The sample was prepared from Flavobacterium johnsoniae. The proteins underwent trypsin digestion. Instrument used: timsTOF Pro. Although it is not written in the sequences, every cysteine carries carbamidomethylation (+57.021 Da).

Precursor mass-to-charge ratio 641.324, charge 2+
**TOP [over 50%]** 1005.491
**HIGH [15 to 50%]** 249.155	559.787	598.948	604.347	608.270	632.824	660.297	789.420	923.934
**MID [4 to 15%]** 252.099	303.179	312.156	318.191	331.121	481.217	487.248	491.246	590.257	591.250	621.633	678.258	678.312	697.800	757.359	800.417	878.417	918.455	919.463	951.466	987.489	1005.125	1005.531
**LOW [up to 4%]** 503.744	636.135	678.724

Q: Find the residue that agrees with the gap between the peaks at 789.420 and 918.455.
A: A residue mass of 129.043, that of glutamate (E), matches the observed gap of 129.035.

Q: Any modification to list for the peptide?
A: No modification to report.

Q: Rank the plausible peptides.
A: YISENALSTQR, probability 99%

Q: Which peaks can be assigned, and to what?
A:
* 303.18 = y2
* 331.12 = internal SEN
* 559.79 = y10++
* 590.26 = b5-NH3
* 604.35 = y5
* 632.82 = parent-NH3++
* 660.30 = b6-H2O
* 678.31 = b6
* 789.42 = y7
* 878.42 = b8
* 918.46 = y8
* 919.46 = y8 M+1
* 987.49 = y9-H2O
* 1005.49 = y9

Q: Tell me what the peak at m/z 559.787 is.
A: The ion observed at m/z 559.787 is y10++. It represents the last 10 residues (ISENALSTQR), charge 2+.

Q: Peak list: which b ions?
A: b6 and b8.